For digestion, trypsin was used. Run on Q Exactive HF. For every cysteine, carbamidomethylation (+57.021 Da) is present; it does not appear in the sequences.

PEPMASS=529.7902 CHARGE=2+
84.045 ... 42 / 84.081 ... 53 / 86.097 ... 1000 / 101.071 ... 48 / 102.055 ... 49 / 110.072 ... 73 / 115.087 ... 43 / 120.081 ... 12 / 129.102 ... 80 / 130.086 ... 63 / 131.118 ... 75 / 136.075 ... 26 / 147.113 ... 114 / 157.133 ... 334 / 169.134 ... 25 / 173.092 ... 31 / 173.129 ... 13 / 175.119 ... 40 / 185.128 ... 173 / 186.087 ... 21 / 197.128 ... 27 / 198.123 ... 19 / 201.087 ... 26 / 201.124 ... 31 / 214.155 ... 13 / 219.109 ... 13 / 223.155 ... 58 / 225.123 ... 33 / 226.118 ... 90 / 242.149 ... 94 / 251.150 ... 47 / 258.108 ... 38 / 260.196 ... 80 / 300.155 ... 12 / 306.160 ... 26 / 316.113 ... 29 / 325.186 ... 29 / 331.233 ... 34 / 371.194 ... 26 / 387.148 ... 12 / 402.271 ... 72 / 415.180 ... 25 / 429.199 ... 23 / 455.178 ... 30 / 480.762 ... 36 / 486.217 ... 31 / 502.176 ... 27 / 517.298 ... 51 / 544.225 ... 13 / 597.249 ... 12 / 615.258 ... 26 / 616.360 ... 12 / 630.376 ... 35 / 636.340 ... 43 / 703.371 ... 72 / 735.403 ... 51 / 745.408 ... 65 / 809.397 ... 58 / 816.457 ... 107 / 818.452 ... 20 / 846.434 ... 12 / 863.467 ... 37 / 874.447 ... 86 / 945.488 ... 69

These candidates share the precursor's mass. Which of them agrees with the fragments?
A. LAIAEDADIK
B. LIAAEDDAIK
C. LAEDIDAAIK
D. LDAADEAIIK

(C)

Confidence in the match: near certain
Interpreted peaks: {"immonium E-H2O": 84.045, "immonium K-NH3": 84.081, "immonium L/I": 86.097, "immonium E": 102.055, "y1-H2O": 129.102, "y1-NH3": 130.086, "y1": 147.113, "a2": 157.133, "int AE-CO": 173.092, "b2": 185.128, "int AE": 201.087, "int DAA": 258.108, "y2": 260.196, "int IDA": 300.155, "int AED": 316.113, "y3": 331.233, "int IDAA": 371.194, "y4": 402.271, "int DIDA": 415.180, "b4": 429.199, "y5": 517.298, "y6": 630.376, "y7": 745.408, "y8": 874.447, "y9": 945.488}
Probably mixed in: VPQVSSAMLK/2 at m/z 530.30, with b2 197.128, b3 325.186, y6 636.340, y7 735.403, y8 863.467